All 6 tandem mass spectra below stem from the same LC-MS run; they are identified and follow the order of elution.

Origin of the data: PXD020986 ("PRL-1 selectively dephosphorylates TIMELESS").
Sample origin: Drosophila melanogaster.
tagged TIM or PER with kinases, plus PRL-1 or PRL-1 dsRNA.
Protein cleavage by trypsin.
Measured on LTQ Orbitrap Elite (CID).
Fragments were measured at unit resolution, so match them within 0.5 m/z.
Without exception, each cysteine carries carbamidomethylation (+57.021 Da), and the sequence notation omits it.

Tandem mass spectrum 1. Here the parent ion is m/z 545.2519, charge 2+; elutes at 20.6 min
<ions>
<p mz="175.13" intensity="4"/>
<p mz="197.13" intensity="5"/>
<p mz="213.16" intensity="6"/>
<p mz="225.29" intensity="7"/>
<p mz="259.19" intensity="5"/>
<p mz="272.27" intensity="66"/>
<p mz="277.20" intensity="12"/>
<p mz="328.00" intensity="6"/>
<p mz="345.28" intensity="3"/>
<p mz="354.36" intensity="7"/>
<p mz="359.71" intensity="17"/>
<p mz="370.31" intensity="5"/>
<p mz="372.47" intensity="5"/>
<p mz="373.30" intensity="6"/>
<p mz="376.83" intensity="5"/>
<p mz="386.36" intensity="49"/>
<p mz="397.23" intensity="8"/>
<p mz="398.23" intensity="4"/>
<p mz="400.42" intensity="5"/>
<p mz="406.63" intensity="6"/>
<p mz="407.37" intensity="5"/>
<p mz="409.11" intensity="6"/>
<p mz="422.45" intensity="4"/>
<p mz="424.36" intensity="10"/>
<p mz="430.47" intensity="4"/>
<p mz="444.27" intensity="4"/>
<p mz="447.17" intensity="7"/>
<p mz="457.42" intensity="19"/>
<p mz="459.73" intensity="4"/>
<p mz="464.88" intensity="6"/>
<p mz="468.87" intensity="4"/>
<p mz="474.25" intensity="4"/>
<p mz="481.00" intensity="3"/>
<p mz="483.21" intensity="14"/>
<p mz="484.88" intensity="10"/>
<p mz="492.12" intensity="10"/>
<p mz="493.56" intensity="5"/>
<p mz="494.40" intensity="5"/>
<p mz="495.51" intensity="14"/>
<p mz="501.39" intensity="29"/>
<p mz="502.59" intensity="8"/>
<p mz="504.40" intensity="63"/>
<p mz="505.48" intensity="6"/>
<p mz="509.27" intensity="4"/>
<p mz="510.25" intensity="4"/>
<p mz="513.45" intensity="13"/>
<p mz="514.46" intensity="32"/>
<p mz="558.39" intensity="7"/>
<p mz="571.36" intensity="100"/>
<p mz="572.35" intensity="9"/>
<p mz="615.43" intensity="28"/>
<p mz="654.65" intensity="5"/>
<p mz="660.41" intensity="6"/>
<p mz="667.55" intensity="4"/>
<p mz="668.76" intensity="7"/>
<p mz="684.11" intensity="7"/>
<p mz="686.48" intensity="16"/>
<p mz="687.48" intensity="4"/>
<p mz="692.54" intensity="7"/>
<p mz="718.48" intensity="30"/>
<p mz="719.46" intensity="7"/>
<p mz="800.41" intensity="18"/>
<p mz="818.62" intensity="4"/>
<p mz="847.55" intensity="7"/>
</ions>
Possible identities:
1) ELEM(ox)GGANPR (firm, 99%)
Error: -2.6 ppm | Cleavages seen: 7 of 9 | Source protein: YLP motif-containing protein 1 (ZAP3, M9NGY4)
What each peak is: y6+ at 571.36 | y2+ at 272.27 | y3+ at 386.36 | y5+ at 514.46 | y7+ at 718.48 | b4-H2O+ at 501.39 | b6-H2O+ at 615.43 | y4+ at 457.42 | b8-H2O+ at 800.41 | y7++ at 359.71 | b7-H2O+ at 686.48 | y8++ at 424.36 | y6+ 13C at 572.35 | b4-H2O+ 13C at 502.59 | b3-H2O+ at 354.36 | y7+ 13C at 719.46 | b5-H2O+ at 558.39 | b2-H2O+ at 225.29 | y8+ at 847.55 | b7-H2O+ 13C at 687.48

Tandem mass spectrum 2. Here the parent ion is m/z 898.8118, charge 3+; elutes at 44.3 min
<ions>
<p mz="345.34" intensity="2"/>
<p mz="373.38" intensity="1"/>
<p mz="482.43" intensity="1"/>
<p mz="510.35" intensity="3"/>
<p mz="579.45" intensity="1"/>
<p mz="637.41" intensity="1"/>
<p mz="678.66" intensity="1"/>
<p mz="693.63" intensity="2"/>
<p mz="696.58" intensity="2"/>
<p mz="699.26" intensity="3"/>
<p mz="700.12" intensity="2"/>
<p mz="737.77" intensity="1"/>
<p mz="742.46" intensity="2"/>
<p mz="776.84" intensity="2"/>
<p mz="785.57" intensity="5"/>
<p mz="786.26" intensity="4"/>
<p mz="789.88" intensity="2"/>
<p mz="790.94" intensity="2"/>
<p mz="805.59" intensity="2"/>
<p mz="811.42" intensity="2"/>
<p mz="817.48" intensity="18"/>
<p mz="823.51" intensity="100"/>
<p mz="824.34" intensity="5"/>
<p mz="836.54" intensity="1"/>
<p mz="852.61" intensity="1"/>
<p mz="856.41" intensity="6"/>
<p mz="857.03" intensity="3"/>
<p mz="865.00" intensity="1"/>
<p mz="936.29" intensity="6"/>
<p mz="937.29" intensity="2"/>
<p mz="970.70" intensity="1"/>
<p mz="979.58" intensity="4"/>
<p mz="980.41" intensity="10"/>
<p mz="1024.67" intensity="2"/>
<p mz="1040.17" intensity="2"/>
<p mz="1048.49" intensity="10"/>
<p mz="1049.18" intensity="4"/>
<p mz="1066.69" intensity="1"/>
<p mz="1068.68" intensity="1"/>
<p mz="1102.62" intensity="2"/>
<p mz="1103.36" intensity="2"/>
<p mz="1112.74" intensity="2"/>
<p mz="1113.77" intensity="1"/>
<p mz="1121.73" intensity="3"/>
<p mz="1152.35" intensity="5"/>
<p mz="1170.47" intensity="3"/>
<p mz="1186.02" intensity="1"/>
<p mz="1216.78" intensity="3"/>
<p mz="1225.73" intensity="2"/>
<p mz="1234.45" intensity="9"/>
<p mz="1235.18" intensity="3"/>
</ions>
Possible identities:
1) KVPGAFHSVTTPAQVQRPSSQSASVK (good, 90%)
Error: -4.2 ppm | Cleavages seen: 8 of 25
What each peak is: y24+++ at 823.51 | b24+++ or y24-H2O+++ at 817.48 | y20++ at 1048.49 | y24++ at 1234.45 | y18++ at 936.29 | y25+++ at 856.41 | y15++ at 785.57 | y19++ at 979.58 | y20+++ at 699.26 | y21++ at 1121.73 | y21-H2O++ at 1112.74 | b21++ at 1102.62

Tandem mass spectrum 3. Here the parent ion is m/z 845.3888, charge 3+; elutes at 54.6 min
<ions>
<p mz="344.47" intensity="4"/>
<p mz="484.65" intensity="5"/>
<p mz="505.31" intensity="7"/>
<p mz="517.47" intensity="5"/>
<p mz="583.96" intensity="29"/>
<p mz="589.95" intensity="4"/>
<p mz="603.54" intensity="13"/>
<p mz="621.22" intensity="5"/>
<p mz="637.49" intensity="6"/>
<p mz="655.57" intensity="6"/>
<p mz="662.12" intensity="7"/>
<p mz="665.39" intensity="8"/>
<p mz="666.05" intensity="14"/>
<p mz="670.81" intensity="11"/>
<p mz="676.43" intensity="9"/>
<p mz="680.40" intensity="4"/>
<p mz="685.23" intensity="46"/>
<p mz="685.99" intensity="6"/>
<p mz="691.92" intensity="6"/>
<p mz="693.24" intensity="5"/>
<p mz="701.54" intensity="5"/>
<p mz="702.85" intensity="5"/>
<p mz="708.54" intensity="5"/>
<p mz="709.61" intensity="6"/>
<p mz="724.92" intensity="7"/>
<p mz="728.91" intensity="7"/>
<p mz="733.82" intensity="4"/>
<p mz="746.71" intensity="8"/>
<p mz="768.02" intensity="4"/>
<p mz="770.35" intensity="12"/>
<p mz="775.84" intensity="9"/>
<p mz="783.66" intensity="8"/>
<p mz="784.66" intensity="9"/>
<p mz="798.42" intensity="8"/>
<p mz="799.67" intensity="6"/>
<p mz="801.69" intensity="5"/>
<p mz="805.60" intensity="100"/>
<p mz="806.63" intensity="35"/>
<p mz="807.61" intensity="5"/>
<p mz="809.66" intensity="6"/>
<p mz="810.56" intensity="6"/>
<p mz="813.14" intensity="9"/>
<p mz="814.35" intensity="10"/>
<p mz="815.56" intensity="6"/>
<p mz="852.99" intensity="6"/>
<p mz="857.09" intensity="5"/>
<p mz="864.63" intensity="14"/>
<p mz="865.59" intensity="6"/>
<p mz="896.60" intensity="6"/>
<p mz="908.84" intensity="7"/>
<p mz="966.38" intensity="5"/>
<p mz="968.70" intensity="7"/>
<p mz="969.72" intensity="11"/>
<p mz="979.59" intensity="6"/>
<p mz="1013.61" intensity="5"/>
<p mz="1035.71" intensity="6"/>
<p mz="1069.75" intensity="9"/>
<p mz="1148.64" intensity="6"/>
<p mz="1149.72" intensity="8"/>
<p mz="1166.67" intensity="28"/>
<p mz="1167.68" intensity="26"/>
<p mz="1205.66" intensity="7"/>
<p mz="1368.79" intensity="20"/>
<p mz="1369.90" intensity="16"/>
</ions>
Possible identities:
1) GVQRPYYPDEYPTYPAGFEER (good, 90%)
Error: -4.1 ppm | Cleavages seen: 9 of 20 | Source protein: Polychaetoid, isoform O (pyd, A0A0B4K6Y7)
What each peak is: y7+ at 805.60 | b11++ at 685.23 | y7+ 13C at 806.63 | y10++ at 583.96 | y10+ at 1166.67 | y10+ 13C at 1167.68 | b11+ at 1368.79 | b11+ 13C at 1369.90 | b7+ at 864.63 | b10++ at 603.54 | y9+ at 1069.75 | y11++ at 665.39 | y10-NH3+ at 1149.72 | y8+ at 968.70 | b10+ at 1205.66 | y5+ at 637.49 | b6+ at 701.54 | y6+ at 708.54

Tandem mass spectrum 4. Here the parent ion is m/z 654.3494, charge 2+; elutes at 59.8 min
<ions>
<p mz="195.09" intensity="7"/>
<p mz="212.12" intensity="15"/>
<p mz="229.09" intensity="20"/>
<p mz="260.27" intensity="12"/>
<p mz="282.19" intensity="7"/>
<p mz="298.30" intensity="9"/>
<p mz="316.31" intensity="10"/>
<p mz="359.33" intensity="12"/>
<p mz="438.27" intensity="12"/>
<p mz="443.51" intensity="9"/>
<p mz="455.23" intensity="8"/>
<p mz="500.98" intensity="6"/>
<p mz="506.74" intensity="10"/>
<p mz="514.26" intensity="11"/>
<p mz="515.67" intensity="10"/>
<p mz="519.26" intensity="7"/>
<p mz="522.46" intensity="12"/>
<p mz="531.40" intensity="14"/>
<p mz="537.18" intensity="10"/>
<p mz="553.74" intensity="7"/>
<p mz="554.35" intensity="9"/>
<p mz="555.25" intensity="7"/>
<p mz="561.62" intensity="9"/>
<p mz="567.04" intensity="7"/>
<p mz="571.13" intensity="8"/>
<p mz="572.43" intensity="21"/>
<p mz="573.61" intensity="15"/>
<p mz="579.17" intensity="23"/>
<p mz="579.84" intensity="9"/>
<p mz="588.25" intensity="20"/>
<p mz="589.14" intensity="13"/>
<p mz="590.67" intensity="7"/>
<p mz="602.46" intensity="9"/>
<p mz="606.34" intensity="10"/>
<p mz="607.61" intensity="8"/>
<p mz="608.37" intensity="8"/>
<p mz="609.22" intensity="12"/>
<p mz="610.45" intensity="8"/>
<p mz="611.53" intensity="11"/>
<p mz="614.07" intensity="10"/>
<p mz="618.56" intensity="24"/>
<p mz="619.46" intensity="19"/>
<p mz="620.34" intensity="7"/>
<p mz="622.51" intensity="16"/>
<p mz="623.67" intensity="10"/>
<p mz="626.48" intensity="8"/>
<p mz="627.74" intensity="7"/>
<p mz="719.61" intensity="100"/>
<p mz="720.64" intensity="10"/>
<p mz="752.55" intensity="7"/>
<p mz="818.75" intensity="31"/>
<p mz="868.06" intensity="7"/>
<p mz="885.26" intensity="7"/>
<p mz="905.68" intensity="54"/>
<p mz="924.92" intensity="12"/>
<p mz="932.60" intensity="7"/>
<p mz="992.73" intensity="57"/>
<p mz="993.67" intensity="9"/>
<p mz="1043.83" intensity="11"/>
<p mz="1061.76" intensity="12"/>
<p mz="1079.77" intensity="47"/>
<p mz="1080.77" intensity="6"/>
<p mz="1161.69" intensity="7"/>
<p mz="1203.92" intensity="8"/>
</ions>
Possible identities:
1) NNSSSVFNVVLK (firm, 99%)
Error: -3.0 ppm | Cleavages seen: 9 of 11
What each peak is: y6+ at 719.61 | y9+ at 992.73 | y8+ at 905.68 | y10+ at 1079.77 | y7+ at 818.75 | y5+ at 572.43 | b2+ at 229.09 | b2-NH3+ at 212.12 | y10-H2O+ at 1061.76 | y2+ at 260.27 | y3+ at 359.33 | b3+ at 316.31 | y6+ 13C at 720.64 | b3-H2O+ at 298.30 | y9+ 13C at 993.67 | y5-H2O+ at 554.35 | b9-NH3+ at 932.60 | b11+ at 1161.69 | y10+ 13C at 1080.77

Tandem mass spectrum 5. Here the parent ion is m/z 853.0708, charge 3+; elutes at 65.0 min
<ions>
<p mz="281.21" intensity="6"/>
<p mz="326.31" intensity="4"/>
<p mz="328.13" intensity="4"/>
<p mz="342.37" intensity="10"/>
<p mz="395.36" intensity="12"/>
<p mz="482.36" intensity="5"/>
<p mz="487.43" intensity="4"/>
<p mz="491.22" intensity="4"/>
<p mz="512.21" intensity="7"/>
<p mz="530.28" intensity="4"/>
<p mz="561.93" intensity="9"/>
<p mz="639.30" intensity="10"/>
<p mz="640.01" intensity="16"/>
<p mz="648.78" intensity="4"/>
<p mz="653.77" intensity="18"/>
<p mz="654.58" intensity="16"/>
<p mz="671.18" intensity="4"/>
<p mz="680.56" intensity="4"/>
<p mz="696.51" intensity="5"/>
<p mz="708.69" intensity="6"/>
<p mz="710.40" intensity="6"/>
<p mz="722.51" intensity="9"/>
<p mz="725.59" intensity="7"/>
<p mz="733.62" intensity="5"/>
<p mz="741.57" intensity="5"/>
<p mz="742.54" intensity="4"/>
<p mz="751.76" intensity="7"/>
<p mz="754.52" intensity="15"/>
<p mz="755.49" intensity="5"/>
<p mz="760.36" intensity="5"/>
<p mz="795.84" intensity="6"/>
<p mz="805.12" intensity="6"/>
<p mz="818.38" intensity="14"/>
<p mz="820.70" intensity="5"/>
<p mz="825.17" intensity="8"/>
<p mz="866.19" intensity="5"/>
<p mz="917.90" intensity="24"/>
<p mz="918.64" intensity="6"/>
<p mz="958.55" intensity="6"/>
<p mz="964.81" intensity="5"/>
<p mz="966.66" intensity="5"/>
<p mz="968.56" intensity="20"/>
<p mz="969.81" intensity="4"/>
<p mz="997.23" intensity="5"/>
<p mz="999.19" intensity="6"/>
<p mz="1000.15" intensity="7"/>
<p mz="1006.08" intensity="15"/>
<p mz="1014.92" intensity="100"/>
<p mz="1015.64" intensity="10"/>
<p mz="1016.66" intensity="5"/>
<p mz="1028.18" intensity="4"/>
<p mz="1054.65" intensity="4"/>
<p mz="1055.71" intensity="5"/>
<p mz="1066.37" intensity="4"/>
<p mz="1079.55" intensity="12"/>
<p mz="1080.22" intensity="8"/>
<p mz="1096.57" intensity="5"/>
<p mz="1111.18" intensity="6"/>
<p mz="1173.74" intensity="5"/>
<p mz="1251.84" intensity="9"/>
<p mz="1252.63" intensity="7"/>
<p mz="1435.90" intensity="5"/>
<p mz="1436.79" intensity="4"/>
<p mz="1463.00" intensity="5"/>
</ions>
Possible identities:
1) TEAVEPPPPGFEPLQLTDEDGYR (good, 90%)
Error: -4.5 ppm | Cleavages seen: 10 of 22 | Source protein: Something that sticks like glue, isoform A (snama, Q9XZ21)
What each peak is: y18++ at 1014.92 | y16++ at 917.90 | y8+ at 968.56 | y11++ at 653.77 | y6+ at 754.52 | y3+ at 395.36 | b19-H2O++ at 1015.64 | y5+ at 639.30 | b12+ at 1251.84 | b14-H2O++ at 722.51 | b11++ at 561.93 | b9+ at 918.64 | y6+ 13C at 755.49 | y14++ at 820.70 | y12+ at 1435.90 | y9+ at 1096.57 | y12+ 13C at 1436.79 | b5+ at 530.28

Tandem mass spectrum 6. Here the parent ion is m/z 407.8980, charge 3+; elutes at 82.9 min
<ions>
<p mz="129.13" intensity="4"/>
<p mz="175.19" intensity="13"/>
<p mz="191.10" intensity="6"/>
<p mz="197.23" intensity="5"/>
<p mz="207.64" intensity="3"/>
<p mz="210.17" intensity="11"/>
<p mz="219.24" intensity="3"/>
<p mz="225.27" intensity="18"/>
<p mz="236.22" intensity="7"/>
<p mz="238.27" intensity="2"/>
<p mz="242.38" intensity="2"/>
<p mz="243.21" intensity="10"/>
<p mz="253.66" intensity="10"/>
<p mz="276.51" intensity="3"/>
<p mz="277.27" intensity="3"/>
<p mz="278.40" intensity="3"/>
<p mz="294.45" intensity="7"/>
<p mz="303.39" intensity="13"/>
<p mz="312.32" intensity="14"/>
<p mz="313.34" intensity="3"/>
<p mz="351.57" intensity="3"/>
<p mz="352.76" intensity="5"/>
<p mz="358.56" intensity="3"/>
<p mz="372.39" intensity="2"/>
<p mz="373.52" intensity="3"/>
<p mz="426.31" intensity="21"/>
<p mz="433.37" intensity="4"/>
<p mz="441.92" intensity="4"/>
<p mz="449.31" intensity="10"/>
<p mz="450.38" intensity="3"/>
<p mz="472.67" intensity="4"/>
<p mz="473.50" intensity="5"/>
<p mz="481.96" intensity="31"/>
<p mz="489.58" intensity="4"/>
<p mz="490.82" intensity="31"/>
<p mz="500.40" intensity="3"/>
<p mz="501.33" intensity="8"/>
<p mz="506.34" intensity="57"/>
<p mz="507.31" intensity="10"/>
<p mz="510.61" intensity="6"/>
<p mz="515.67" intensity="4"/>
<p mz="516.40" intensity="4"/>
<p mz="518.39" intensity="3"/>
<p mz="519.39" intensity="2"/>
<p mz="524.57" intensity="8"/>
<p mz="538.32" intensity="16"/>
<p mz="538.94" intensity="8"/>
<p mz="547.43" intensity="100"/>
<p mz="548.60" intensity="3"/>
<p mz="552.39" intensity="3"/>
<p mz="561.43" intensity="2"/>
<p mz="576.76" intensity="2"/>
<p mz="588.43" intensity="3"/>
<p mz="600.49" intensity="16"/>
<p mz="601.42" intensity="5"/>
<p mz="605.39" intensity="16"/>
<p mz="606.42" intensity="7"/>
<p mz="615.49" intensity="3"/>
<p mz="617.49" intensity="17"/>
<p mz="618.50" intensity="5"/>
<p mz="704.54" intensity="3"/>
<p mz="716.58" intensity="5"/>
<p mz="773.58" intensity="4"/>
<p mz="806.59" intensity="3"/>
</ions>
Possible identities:
1) KLEFVVGHHR (firm, 99%)
Error: -4.6 ppm | Cleavages seen: 9 of 9 | Source protein: Period circadian protein (per, P07663)
What each peak is: y9++ at 547.43 | y4+ at 506.34 | y8++ at 490.82 | y8-H2O++ at 481.96 | y7++ at 426.31 | b2-NH3+ or y3++ at 225.27 | b5+ at 617.49 | y5+ at 605.39 | y9-H2O++ at 538.32 | y2+ at 312.32 | y5++ at 303.39 | y1+ at 175.19 | y4+ 13C at 507.31 | y3+ at 449.31 | y4++ at 253.66 | b4-NH3+ at 501.33 | b9++ at 524.57 | y5+ 13C at 606.42 | b6+ at 716.58 | y6++ at 352.76 | b5+ 13C at 618.50 | b7+ at 773.58 | y3+ 13C at 450.38 | b4-H2O+ at 500.40 | b4+ at 518.39 | y6+ at 704.54 | b2+ at 242.38